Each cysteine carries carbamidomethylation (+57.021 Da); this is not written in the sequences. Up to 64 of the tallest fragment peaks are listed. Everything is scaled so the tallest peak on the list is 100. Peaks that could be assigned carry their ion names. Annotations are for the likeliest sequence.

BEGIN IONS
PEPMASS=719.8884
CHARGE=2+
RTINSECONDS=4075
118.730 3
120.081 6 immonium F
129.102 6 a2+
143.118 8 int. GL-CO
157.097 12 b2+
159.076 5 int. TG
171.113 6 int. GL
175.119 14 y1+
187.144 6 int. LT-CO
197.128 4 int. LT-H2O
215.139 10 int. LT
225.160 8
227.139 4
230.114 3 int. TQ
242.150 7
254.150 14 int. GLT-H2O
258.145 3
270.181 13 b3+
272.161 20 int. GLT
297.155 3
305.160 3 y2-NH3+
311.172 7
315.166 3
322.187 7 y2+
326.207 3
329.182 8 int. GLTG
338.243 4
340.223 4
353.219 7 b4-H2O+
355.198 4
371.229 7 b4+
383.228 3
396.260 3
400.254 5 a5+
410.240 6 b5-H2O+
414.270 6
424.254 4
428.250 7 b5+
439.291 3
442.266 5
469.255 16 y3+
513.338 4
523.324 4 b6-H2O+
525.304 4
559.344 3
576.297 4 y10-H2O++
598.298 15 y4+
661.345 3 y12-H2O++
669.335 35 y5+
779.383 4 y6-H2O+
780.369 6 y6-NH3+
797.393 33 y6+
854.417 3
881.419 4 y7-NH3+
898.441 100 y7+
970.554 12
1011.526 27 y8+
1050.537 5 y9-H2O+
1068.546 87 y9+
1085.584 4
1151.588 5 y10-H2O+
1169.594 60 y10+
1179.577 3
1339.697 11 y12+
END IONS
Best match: VGLTGLTQAEFFR
Posterior probability: 99%
Runners-up: none
PTMs: none; Elemental formula: C66H103N17O19; Precursor mass error: +0.4 ppm; Bonds covered: 12 of 12; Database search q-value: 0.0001; Organism: Dehalobacter restrictus; Neutral mass: 1437.762 Da

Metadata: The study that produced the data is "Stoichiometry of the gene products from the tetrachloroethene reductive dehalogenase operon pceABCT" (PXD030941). The biological source of the sample is Dehalobacter restrictus. Digested with trypsin. Fragmentation: HCD; instrument: Orbitrap Exploris 480.